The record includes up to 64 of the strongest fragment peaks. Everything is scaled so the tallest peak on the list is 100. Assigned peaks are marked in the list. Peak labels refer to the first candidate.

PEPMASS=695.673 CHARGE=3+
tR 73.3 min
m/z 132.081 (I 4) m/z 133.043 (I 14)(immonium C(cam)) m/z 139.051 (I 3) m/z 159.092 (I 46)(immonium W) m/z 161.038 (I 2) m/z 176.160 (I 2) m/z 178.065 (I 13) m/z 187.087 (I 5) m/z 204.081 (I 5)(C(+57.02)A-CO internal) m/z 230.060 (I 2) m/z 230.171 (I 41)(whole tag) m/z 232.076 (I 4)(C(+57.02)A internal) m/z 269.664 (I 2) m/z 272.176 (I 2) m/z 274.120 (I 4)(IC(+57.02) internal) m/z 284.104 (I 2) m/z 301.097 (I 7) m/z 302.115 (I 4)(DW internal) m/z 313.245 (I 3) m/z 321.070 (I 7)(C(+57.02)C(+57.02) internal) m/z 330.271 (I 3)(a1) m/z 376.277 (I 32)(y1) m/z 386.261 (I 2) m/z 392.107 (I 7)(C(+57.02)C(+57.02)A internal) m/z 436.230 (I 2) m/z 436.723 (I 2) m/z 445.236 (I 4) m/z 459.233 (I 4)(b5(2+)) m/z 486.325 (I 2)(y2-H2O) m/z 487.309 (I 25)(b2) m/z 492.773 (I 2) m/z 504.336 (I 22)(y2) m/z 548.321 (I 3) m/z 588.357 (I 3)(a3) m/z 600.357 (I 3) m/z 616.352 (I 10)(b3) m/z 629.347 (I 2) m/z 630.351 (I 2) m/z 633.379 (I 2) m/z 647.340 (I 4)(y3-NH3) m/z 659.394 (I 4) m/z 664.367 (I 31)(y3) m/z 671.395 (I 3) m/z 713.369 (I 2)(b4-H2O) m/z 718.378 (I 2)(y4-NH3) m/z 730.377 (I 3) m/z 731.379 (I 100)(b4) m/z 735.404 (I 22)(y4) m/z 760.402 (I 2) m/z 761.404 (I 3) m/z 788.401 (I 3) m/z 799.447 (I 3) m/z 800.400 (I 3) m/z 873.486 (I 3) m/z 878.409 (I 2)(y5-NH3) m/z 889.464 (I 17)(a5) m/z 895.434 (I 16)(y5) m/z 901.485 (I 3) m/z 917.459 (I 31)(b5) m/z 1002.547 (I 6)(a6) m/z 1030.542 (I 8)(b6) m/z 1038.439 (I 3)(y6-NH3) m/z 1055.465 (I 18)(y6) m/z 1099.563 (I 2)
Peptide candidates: {"K(+229.16)EEDWIC(+57.02)C(+57.02)AC(+57.02)QK(+229.16)": "90%", "(+229.16)-KEEDWIC(+57.02)C(+57.02)AC(+57.02)QK(+229.16)": "5%"}
Modified residues: a TMT 6/10/11-plex tag on K1, carbamidomethylation on C7, carbamidomethylation on C8, carbamidomethylation on C10 and a TMT 6/10/11-plex tag on K12
Elemental formula: C82[13C]8H143N21[15N]2O27S3
Monoisotopic mass: 2083.9895 Da
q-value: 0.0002
Protein's organism: Mus musculus
Neutral mass: 2083.997 Da
Residues whose order the peaks leave open: K1-E2

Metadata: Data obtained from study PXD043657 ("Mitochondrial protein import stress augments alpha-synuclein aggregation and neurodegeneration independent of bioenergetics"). This sample is of Mus musculus origin. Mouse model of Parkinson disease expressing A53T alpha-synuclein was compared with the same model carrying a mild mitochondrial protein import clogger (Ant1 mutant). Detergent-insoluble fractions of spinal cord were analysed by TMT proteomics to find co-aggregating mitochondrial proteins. Recorded for this sample: material: spinal cord, Triton X-100 insoluble fraction; extract: 0.5% Triton X-100 insoluble fraction. Proteolytic enzyme: trypsin. The experiment used Orbitrap Fusion Lumos as its mass spectrometer.